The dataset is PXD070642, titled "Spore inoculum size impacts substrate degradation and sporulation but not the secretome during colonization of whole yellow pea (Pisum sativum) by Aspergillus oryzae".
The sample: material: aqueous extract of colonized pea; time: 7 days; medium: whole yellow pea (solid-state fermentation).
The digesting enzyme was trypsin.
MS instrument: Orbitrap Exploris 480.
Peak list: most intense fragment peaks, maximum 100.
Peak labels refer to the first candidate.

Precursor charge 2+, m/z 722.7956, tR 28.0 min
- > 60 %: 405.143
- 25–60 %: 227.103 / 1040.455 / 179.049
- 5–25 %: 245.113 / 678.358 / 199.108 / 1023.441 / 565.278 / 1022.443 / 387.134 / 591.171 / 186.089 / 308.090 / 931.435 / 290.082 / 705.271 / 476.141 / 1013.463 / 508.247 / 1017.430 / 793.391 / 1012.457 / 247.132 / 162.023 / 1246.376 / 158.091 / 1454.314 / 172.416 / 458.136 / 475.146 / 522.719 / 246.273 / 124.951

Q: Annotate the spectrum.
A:
m/z 179.049: y1
m/z 199.108: PE-CO internal
m/z 227.103: PE internal
m/z 290.082: y2-H2O
m/z 308.090: y2
m/z 387.134: y3-H2O
m/z 405.143: y3
m/z 508.247: b5
m/z 565.278: b6
m/z 678.358: b7
m/z 793.391: b8
m/z 1012.457: a10
m/z 1013.463: a10 13C
m/z 1022.443: b10-H2O
m/z 1023.441: b10-H2O 13C
m/z 1040.455: b10

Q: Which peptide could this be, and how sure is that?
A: LGHEAGIDSC(+57.02)PEC(+57.02) 99%

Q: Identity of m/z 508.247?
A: That peak, m/z 508.247, is b5: the first 5 residues (LGHEA), charge 1+.

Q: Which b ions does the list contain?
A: b5, b6, b7, b8 and b10.